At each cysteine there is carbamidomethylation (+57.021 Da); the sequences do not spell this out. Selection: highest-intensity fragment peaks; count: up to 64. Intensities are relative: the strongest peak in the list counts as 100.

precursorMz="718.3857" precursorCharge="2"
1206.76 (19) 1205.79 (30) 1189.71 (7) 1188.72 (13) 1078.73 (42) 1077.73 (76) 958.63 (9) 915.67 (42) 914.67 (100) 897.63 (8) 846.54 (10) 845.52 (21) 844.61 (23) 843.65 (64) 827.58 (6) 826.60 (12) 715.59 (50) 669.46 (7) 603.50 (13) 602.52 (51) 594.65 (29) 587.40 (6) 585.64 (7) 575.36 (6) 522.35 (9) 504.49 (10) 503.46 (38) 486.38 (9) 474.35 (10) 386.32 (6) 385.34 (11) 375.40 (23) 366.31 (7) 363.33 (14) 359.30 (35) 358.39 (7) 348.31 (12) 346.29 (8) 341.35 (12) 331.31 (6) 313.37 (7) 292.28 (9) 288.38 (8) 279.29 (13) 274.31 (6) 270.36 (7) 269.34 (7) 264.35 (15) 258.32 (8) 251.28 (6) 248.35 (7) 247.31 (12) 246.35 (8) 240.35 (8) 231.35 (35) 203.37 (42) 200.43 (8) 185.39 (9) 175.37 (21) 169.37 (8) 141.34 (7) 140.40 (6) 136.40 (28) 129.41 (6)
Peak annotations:
175.37	y1 +R
288.38	y2 +L
375.40	y3 +S
503.46	y4 +Q
602.52	y5 +V
715.59	y6 +L
843.65	y7 +Q
914.67	y8 +A
1077.73	y9 +Y
1205.79	y10 +Q
231.35	b2 +TE
359.30	b3 +Q
522.35	b4 +Y
486.38	y4-NH3
826.60	y7-NH3
897.63	y8-NH3
1188.72	y10-NH3
594.65	y10-H2O²⁺
341.35	b3-H2O
575.36	b5-H2O
203.37	a2
331.31	a3
504.49	y4 iso1
827.58	y7-NH3 iso1
844.61	y7 iso1
915.67	y8 iso1
1078.73	y9 iso1
1189.71	y10-NH3 iso1
1206.76	y10 iso1
Call: TEQYAQLVQSLR
ID confidence: near certain
Close rivals: none found
Calculated monoisotopic mass: 1434.7467 Da
Precursor error: +7.1 ppm
Bond coverage: 10 of 11
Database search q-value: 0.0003
Source protein: REH2 DRSM domain-containing protein (Tb03.26J7.370, Q580M1)
Protein's organism: Trypanosoma brucei
Observed mass: 1434.757 Da
Residues whose order the peaks leave open: T1-E2

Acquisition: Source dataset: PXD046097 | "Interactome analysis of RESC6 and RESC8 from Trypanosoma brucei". Organism(s): Trypanosoma brucei. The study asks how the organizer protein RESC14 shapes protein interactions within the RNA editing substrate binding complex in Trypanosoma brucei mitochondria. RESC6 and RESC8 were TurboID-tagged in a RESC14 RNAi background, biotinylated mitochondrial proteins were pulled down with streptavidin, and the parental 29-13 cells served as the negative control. Digest: trypsin. Run on Orbitrap Fusion Lumos, fragmented with HCD. Fragments were measured at unit resolution, so match them within 0.5 m/z.